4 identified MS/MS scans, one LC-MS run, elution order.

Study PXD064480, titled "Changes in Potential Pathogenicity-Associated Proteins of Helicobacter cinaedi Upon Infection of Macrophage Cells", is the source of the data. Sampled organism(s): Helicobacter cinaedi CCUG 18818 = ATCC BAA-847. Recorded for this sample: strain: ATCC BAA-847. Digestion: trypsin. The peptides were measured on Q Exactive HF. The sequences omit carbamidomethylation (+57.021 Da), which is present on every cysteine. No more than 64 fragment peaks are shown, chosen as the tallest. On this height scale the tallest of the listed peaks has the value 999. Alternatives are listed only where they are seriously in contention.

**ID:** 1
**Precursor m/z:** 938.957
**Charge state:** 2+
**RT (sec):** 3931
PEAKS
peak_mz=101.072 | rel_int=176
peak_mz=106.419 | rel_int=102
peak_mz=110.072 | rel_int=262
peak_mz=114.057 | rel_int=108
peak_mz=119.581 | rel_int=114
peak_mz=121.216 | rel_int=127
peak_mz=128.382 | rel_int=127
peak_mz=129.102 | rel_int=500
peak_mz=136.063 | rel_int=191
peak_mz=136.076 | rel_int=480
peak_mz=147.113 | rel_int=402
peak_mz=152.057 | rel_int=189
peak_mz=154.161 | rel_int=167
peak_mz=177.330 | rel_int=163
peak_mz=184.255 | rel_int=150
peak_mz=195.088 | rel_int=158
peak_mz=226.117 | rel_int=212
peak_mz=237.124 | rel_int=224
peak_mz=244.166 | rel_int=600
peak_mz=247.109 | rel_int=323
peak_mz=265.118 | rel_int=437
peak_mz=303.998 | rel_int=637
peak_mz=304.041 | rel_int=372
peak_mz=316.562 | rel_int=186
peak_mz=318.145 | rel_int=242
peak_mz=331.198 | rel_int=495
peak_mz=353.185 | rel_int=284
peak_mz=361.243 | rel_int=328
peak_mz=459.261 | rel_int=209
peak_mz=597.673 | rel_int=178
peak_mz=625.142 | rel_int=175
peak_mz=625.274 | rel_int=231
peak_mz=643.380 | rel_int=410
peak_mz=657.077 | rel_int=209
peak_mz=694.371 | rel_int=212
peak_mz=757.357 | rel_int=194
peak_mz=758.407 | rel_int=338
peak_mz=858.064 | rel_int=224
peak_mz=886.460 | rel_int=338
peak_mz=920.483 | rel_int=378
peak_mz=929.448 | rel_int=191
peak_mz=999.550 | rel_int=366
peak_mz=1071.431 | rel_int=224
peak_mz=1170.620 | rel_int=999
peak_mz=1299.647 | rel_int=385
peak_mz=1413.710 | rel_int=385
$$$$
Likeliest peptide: YTAQNEGNLQN[Deamidated]AIQSPK
Match confidence: confident, 99%
Backbone bonds with an ion: 12 of 16; Source protein: SurA N-terminal domain protein (HCBAA847_0159, A0AAI8MLA8)
Annotated peaks:
m/z 101.07: Q immonium
m/z 129.10: y1-H2O
m/z 136.08: Y immonium
m/z 147.11: y1
m/z 237.12: a2
m/z 244.17: y2
m/z 247.11: b2-H2O
m/z 265.12: b2
m/z 318.15: b3-H2O
m/z 331.20: y3
m/z 459.26: y4
m/z 643.38: y6
m/z 758.41: y7
m/z 886.46: y8
m/z 999.55: y9
m/z 1170.62: y11
m/z 1299.65: y12
m/z 1413.71: y13

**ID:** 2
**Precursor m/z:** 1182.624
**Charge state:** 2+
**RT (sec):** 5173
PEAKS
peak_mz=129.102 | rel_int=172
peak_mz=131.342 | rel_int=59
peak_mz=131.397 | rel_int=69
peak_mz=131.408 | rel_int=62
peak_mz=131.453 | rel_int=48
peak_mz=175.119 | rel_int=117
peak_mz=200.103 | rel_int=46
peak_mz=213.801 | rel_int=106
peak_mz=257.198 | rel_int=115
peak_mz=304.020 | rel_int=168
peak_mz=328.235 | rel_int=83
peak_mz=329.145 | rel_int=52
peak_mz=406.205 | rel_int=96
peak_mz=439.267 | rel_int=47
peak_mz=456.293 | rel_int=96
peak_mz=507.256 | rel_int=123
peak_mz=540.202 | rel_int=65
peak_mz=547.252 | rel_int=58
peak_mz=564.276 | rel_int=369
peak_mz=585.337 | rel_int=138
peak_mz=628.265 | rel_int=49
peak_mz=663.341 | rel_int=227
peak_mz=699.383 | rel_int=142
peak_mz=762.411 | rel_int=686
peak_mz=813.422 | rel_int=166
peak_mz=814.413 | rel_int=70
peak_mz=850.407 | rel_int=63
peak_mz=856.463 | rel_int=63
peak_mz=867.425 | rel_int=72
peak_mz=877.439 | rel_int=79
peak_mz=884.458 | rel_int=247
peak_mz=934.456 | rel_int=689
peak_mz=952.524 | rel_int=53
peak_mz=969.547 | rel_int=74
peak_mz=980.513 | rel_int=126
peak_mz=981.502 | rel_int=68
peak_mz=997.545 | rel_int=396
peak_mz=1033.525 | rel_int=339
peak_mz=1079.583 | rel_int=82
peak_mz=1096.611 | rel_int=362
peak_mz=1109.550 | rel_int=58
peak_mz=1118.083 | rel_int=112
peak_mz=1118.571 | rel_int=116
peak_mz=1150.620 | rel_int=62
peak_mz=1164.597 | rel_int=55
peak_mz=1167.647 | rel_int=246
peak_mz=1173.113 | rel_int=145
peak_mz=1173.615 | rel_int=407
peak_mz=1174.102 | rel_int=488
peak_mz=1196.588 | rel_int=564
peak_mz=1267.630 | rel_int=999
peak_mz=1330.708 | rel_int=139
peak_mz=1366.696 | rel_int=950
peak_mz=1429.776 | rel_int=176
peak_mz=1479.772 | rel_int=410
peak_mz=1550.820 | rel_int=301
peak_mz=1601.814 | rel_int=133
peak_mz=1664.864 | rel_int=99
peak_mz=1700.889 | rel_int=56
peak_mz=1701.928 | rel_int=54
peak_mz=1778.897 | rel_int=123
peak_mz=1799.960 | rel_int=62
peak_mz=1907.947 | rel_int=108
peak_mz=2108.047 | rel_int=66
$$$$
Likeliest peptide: KKAQENNAIVAYVGDVVGTGSSR via the M+1 peak
Match confidence: confident, 99%
Backbone bonds with an ion: 20 of 22; Source protein: Aconitate hydratase B (acnB, A0AAI8QH17)
Annotated peaks:
m/z 175.12: y1
m/z 200.10: int. AQ
m/z 257.20: b2
m/z 328.24: b3
m/z 329.15: int. AQE
m/z 406.21: y4
m/z 439.27: b4-NH3
m/z 456.29: b4
m/z 507.26: y5
m/z 547.25: y6-NH3
m/z 564.28: y6
m/z 585.34: b5
m/z 663.34: y7
m/z 699.38: b6
m/z 762.41: y8
m/z 813.42: b7
m/z 856.46: a8
m/z 867.43: b8-NH3
m/z 877.44: y9
m/z 884.46: b8
m/z 934.46: y10
m/z 969.55: a9
m/z 980.51: b9-NH3
m/z 997.55: b9
m/z 1033.53: y11
m/z 1079.58: b10-NH3
m/z 1096.61: b10
m/z 1109.55: y22-NH3^2
m/z 1118.08: y22^2
m/z 1150.62: b11-NH3
m/z 1167.65: b11
m/z 1173.11: precursor-H2O^2
m/z 1173.62: precursor-NH3^2
m/z 1196.59: y12
m/z 1267.63: y13
m/z 1330.71: b12
m/z 1366.70: y14
m/z 1429.78: b13
m/z 1479.77: y15
m/z 1550.82: y16
m/z 1601.81: b15
m/z 1664.86: y17
m/z 1700.89: b16
m/z 1778.90: y18
m/z 1799.96: b17
m/z 1907.95: y19

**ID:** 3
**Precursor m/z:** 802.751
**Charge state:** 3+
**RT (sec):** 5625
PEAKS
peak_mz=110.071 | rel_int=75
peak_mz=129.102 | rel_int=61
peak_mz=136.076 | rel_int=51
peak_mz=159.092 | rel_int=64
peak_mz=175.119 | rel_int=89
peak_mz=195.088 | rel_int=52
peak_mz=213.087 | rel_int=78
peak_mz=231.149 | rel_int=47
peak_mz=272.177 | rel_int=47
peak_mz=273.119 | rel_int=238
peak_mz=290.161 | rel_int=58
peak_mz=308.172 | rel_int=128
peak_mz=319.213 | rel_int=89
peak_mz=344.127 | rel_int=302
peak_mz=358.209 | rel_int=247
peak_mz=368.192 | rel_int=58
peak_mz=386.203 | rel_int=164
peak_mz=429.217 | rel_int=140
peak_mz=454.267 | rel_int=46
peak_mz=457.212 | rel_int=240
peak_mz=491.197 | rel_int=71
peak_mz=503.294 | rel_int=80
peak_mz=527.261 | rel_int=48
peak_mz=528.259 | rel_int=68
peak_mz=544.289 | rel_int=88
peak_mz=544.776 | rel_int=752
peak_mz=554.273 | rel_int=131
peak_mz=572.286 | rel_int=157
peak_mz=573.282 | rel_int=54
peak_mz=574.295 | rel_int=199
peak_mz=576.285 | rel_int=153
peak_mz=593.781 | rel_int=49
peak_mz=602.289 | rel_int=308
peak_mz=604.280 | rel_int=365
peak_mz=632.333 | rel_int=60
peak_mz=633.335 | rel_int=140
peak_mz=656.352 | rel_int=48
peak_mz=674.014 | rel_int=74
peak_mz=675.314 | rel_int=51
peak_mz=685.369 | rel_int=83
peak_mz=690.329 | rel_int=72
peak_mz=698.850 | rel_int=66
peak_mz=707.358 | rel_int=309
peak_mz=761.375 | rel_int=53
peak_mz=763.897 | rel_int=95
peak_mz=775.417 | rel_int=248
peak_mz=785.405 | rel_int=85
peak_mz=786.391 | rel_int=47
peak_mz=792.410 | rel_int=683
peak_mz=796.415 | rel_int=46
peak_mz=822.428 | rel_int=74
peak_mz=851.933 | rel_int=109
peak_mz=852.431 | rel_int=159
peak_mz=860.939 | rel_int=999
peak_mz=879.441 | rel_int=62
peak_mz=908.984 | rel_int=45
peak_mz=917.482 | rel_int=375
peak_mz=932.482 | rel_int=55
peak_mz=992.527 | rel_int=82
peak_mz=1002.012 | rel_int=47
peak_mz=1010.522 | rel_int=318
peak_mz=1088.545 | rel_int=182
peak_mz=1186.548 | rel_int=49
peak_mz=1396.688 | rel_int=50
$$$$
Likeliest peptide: TGGGIWIHGLPLN[Deamidated]GNREELNTR via the M+1 peak
Match confidence: probable, 90%
Backbone bonds with an ion: 14 of 21
Annotated peaks:
m/z 110.07: H immonium
m/z 159.09: W immonium
m/z 175.12: y1
m/z 195.09: int. HG
m/z 273.12: b4
m/z 308.17: int. IHG
m/z 358.21: a5
m/z 368.19: b5-H2O
m/z 386.20: b5
m/z 457.21: int. GNRE
m/z 503.29: y4
m/z 544.29: a6
m/z 544.78: y9^2
m/z 554.27: b6-H2O
m/z 572.29: b6
m/z 593.78: y10-NH3^2
m/z 602.29: y10^2
m/z 632.33: y5
m/z 633.34: y5 13C
m/z 685.37: b7
m/z 698.85: y12-NH3^2
m/z 707.36: y12^2
m/z 761.38: y6
m/z 763.90: y13^2
m/z 792.41: y14^2
m/z 796.42: precursor-H2O^3
m/z 822.43: b8
m/z 851.93: y15-H2O^2
m/z 852.43: y15-NH3^2
m/z 860.94: y15^2
m/z 879.44: b9
m/z 917.48: y7
m/z 992.53: b10
m/z 1002.01: y17-NH3^2
m/z 1010.52: y17^2
m/z 1088.55: y9
m/z 1186.55: y10-NH3
m/z 1396.69: y12-NH3

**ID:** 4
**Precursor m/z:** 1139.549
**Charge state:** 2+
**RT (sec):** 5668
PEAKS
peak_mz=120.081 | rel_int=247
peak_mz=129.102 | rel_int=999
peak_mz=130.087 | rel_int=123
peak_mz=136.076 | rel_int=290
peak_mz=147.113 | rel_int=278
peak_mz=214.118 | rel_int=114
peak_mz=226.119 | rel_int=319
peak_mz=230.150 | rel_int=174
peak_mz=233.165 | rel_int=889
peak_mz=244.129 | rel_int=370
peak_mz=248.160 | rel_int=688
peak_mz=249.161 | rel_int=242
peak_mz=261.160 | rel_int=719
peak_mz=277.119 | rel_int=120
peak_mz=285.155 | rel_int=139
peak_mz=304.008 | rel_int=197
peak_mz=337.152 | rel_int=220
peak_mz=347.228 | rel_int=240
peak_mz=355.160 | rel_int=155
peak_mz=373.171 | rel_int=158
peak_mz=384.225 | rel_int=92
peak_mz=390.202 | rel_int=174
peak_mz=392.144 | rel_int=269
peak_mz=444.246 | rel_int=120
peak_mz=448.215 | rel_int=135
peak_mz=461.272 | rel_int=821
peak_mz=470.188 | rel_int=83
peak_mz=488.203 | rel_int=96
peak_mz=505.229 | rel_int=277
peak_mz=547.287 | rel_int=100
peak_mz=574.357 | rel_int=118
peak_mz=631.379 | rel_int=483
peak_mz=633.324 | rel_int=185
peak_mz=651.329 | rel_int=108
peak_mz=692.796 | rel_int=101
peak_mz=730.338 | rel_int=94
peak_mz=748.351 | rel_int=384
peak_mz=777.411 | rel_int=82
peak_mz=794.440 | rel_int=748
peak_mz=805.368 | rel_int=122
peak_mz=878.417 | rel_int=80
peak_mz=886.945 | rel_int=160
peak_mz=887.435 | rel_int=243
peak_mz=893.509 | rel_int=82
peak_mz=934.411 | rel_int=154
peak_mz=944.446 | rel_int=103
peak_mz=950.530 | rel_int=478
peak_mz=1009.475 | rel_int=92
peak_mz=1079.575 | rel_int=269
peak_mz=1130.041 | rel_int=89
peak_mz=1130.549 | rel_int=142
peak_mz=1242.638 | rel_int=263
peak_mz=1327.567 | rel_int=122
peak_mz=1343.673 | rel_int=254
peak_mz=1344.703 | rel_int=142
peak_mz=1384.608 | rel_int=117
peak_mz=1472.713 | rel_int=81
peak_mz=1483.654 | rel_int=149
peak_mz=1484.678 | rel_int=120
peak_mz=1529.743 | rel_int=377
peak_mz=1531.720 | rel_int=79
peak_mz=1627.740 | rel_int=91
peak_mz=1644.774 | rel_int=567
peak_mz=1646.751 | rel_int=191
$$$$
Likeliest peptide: LFEDKN[Deamidated]GETYEGVYGINVTK via the M+1 peak
Match confidence: probable, 90%
Backbone bonds with an ion: 18 of 19; Source protein: CheW-like protein (HCBAA847_2082, A0AAI8QHZ8)
Annotated peaks:
m/z 120.08: F immonium
m/z 129.10: y1-H2O
m/z 130.09: y1-NH3
m/z 136.08: Y immonium
m/z 147.11: y1
m/z 214.12: int. NV
m/z 230.15: y2-H2O
m/z 233.17: a2
m/z 244.13: int. DK
m/z 248.16: y2
m/z 261.16: b2
m/z 277.12: int. FE
m/z 285.16: int. GIN
m/z 347.23: y3
m/z 355.16: int. EDK-H2O
m/z 373.17: int. EDK
m/z 384.23: int. GINV
m/z 390.20: b3
m/z 392.14: int. FED
m/z 444.25: y4-NH3
m/z 448.22: int. YGIN
m/z 461.27: y4
m/z 505.23: b4
m/z 574.36: y5
m/z 631.38: y6
m/z 633.32: b5
m/z 692.80: b12^2
m/z 730.34: b6-H2O
m/z 748.35: b6
m/z 777.41: y7-NH3
m/z 794.44: y7
m/z 805.37: b7
m/z 878.42: y16-NH3^2
m/z 886.95: y16^2
m/z 893.51: y8
m/z 934.41: b8
m/z 944.45: y17^2
m/z 950.53: y9
m/z 1079.58: y10
m/z 1130.04: precursor-H2O^2
m/z 1130.55: precursor-NH3^2
m/z 1242.64: y11
m/z 1327.57: b11
m/z 1343.67: y12
m/z 1384.61: b12
m/z 1472.71: y13
m/z 1483.65: b13
m/z 1529.74: y14
m/z 1627.74: y15-NH3
m/z 1644.77: y15